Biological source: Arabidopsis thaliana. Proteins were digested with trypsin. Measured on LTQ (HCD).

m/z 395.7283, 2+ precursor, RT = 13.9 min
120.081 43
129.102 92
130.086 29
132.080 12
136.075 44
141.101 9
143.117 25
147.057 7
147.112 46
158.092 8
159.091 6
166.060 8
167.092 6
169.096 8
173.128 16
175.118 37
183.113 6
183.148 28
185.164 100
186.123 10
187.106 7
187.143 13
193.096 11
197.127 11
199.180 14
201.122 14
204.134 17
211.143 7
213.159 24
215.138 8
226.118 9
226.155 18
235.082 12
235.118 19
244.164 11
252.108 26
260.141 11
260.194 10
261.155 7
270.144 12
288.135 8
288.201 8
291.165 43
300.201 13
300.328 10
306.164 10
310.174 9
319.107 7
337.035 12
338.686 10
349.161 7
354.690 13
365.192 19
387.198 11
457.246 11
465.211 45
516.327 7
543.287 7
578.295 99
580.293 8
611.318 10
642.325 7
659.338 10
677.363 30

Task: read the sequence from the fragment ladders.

Precursor m/z = 395.7283, charge = 2+, neutral mass = 789.442 Da.

Start at 19.018 (water plus a proton) and follow the y series from the C-terminus:
y1 147.112: +128.094 = K
y2 204.134: +57.022 = G
y3 291.165: +87.031 = S
y 465.211: +174.046 = a gap consistent with S + S
y 578.295: +113.084 = L/I
y 677.363: +99.068 = V
MH+ minus the last y ion: 113.09 = L/I

Combined: LVL<174.046>SGK. These steps give only the mass of each gap. Mass does not tell L from I, so L stands for either.

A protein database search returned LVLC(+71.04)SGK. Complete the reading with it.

The gap of 174.046 is C(+71.04), calculated 174.046.
Peptide mass: 789.442 Da (calculated).

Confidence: 0.90
Identified fragments: 129.10 y(1)-H2O; 130.09 y(1)-NH3; 147.11 y(1); 185.16 a(2); 186.12 y(2)-H2O; 187.11 y(2)-NH3; 204.13 y(2); 213.16 b(2); 291.17 y(3); 319.11 int(C(+71.04)SG); 465.21 y(4); 578.30 y(5); 677.36 y(6)